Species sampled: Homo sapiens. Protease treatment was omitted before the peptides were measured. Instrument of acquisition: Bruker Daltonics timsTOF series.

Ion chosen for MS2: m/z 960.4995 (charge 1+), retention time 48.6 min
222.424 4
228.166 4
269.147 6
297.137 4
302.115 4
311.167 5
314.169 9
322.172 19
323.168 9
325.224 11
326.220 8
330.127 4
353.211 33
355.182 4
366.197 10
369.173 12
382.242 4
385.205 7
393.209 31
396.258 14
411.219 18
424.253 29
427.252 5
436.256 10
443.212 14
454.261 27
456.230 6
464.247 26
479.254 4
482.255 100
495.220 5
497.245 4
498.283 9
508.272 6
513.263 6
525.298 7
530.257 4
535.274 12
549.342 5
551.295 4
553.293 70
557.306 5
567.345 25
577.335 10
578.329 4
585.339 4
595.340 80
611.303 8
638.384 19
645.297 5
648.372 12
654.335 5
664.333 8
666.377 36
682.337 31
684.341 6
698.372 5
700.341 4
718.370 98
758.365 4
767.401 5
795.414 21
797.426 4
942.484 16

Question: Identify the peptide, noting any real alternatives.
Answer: ELPAAIAEF
Certainty: 99%
Other candidates: none

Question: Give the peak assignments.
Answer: 482.255 (b5) | 718.370 (y7) | 595.340 (b6) | 553.293 (PAAIAE internal) | 666.377 (b7) | 353.211 (LPAA internal) | 393.209 (b4-18) | 424.253 (PAAIA internal) | 454.261 (a5) | 464.247 (b5-18) | 567.345 (a6) | 795.414 (b8) | 638.384 (a7) | 411.219 (b4) | 942.484 (parent-18) | 648.372 (b7-18) | 577.335 (b6-18) | 314.169 (IAE internal) | 385.205 (AIAE internal) | 578.329 (b6-18 M+1)

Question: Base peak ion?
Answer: The m/z 482.255 peak is b5, meaning the first 5 residues (ELPAA), charge 1+.

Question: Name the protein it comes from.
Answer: Solute carrier family 38 member 6 (SLC38A6, Q8IZM9), residues 146 to 154.

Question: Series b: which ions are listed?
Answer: b4, b5, b6, b7 and b8.